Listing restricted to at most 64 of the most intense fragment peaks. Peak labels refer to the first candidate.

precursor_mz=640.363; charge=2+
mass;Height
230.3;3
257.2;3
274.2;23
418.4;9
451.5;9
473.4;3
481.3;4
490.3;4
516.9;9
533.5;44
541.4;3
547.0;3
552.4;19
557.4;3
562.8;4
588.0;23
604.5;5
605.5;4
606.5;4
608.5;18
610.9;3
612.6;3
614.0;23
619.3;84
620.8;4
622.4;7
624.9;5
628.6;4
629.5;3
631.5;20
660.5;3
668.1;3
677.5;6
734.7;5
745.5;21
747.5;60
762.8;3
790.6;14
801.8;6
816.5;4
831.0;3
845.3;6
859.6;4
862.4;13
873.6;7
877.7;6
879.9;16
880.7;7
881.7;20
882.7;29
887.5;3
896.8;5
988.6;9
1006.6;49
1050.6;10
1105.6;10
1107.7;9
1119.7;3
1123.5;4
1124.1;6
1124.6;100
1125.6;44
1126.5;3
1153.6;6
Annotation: 257.2 y2-NH3+, 274.2 y2+, 418.4 b1+, 473.4 y4-NH3+, 490.3 y4+, 533.5 b2+, 631.5 prec-H2O++, 660.5 y6+, 677.5 b4+, 747.5 y7+, 790.6 b5+, 859.6 b6-H2O+, 862.4 y8+, 877.7 b6+, 988.6 b7-H2O+, 1006.6 b7+, 1105.6 b8+
Peptide: [TMTpro]-LDSGISEVR
Match probability: 99%
Modified residues: a TMTpro tag on the N-terminus
Molecular formula: C48[13C]7H95N13[15N]2O19
Calculated mass: 1278.7104 Da
Explained intensity: 33%
Organism: Mus musculus
Termini: one end was not made by the enzyme

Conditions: The biological source of the sample is Mus musculus. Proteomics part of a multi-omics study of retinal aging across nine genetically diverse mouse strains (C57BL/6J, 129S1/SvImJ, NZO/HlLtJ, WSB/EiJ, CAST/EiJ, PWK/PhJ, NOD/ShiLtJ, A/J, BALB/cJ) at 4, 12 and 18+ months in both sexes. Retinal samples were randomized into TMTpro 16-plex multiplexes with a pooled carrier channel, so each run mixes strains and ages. Experimental condition: material: retina; mixed conditions: nine mouse strains at 4, 12 and 18 months, both sexes, plus pooled carrier channel. The peptides come from proteins digested with trypsin. Spectra were acquired by CID fragmentation; the instrument was Orbitrap Eclipse. Low-resolution MS/MS; allow 0.5 m/z on fragment masses.